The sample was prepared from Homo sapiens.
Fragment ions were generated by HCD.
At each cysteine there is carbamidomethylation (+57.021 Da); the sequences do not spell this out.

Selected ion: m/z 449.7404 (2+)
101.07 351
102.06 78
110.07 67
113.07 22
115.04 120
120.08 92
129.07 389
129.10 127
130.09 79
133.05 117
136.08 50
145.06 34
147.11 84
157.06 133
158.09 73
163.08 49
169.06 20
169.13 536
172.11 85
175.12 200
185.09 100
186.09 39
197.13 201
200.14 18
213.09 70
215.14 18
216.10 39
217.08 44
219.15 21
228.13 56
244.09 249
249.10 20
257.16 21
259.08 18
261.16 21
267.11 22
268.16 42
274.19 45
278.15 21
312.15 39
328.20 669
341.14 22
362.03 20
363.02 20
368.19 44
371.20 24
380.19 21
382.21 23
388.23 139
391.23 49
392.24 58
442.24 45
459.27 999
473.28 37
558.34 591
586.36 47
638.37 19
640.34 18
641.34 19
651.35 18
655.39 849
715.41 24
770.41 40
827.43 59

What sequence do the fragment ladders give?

The precursor is at m/z 449.7404, its charge is 2+, and its neutral mass is 897.466 Da.

With water plus a proton (19.018) as the starting point, the y ladder from the C-terminus reads:
y1 175.12: +156.10 = R
y2 274.19: +99.07 = V
y3 388.23: +114.04 = N
y4 459.27: +71.04 = A
y5 558.34: +99.07 = V
y6 655.39: +97.05 = P
y7 770.41: +115.02 = D
y8 827.43: +57.02 = G
Step from the final y ion to the whole peptide (MH+): 71.04 = A

b series, reading in from the N-terminus, initial value a proton (1.007):
b? 129.07: +128.06 = maybe Q, or A + G; order not shown
b? 244.09: +115.02 = D
b? 341.14: +97.05 = P

So the match is AGDPVANVR, and its mass works out to 897.467 Da.

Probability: 0.99
Annotated peaks: a2 at 101.07 | b2 at 129.07 | y1-17 at 158.09 | internal PV-28 at 169.13 | y1 at 175.12 | internal DP-28 at 185.09 | internal AN at 186.09 | internal PV at 197.13 | internal DP at 213.09 | a3 at 216.10 | b3 at 244.09 | y2-17 at 257.16 | internal PVA at 268.16 | y2 at 274.19 | internal DPV at 312.15 | y6^2+ at 328.20 | b4 at 341.14 | y3-17 at 371.20 | internal PVAN at 382.21 | y3 at 388.23 | y4-17 at 442.24 | y4 at 459.27 | y5 at 558.34 | y6-17 at 638.37 | y6 at 655.39 | y7 at 770.41 | y8 at 827.43